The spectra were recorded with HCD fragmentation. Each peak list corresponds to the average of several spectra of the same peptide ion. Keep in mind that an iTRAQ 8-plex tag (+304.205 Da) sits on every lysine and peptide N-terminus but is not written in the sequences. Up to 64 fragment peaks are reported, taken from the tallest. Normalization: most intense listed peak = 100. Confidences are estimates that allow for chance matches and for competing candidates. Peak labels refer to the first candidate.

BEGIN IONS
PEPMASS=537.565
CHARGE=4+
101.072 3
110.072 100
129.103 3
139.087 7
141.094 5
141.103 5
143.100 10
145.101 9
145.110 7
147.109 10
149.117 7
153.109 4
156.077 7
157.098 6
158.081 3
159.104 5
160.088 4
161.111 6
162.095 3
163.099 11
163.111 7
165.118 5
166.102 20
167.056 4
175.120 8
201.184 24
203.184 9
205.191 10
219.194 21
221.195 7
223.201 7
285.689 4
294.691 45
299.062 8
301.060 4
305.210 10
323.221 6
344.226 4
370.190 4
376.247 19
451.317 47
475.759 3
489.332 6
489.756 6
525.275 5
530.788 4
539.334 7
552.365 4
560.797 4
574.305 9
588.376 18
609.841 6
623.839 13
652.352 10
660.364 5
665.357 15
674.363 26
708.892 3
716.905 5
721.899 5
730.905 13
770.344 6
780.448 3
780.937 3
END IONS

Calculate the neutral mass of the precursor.
Take the m/z, subtract 1.00728, multiply what remains by 4, and you get 2146.231 Da.

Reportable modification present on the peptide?
No modifications to list.

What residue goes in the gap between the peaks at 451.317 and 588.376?
The separation is 137.059, consistent with histidine (H) at residue mass 137.059.

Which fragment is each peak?
110.07: imm. H, 294.69: y2^2+, 305.21: tag ion, 344.23: y3^2+, 376.25: b1, 451.32: y1, 489.33: b2, 530.79: b7^2+, 574.31: b8^2+, 588.38: y2, 623.84: b9^2+, 665.36: b10-H2O^2+, 674.36: b10^2+, 721.90: b11-H2O^2+, 730.91: b11^2+

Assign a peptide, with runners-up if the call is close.
AIANDRDSVTLVHK
Est. probability: 99%

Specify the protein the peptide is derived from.
Isocitrate dehydrogenase [NADP] (icd, P08200), residues 217 to 230.